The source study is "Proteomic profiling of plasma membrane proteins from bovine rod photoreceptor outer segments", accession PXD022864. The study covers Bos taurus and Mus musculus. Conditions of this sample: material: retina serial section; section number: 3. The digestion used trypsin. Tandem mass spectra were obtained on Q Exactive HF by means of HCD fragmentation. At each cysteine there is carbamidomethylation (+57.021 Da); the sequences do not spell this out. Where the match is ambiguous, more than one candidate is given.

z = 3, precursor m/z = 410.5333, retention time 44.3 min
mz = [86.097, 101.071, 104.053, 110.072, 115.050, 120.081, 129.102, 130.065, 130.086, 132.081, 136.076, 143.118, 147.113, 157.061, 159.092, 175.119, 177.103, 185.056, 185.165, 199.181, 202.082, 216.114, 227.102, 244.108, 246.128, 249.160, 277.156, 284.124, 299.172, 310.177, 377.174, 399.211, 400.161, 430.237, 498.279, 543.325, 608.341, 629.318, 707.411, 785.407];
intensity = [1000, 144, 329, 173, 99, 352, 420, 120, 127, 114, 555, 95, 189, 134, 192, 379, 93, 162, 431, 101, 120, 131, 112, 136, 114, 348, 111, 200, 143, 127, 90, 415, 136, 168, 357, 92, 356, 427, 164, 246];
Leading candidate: SNGWGVMVSHR [99%]
Modified residues: none; Chemical formula: C52H80N18O15S; Calculated mass: 1228.5771 Da; Precursor error: +0.8 ppm; Explained intensity: 30%; Observed mass: 1228.578 Da
Ions assigned:
y5	629.318
y3	399.211
y1	175.119
y4	498.279
imm(M)	104.053
y7	785.407
imm(W)	159.092
imm(H)	110.072
b2-NH3	185.056
b2	202.082